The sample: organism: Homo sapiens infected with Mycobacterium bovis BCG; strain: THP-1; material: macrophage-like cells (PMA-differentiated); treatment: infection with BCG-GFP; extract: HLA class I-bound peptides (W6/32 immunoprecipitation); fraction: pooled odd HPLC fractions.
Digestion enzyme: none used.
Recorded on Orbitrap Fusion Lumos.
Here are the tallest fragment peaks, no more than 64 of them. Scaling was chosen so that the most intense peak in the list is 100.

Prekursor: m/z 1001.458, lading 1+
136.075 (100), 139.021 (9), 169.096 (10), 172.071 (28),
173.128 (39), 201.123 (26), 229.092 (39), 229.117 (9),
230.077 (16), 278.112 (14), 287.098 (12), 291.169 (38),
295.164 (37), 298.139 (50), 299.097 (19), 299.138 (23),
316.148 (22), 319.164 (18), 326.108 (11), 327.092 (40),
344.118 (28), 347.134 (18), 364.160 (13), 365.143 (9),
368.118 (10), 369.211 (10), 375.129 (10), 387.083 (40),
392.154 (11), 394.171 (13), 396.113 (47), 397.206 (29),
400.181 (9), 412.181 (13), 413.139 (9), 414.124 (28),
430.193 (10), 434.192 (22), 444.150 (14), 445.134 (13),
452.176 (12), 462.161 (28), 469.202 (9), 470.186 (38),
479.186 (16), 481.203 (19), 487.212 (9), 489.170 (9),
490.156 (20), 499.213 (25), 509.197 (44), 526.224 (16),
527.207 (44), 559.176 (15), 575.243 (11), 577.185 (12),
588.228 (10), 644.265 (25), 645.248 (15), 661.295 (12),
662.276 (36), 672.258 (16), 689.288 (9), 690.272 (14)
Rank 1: SLDNGGYYI 0.98
Share of listed intensity explained: 36%
Backbone bonds with an ion: 5 of 8
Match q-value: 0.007
Protein: Tyrosine-protein kinase Lyn (LYN, P07948)
Location: 187-195
Neutral mass: 1000.451 Da
Residues whose order the peaks leave open: S1-L2, G6-Y7, Y8-I9
Peak annotations:
ion	m/z
immonium Y	136.08
a2	173.13
b2	201.12
internal NGG	229.09
internal GGY	278.11
internal DNG	287.10
y2	295.16
b3	316.15
internal DNGG	344.12
internal NGGY	392.15
internal LDNG	400.18
b4-18	412.18
b4	430.19
b5-18	469.20
b5-17	470.19
b5	487.21
b6-18	526.22
b6-17	527.21
b7-18	689.29
b7-17	690.27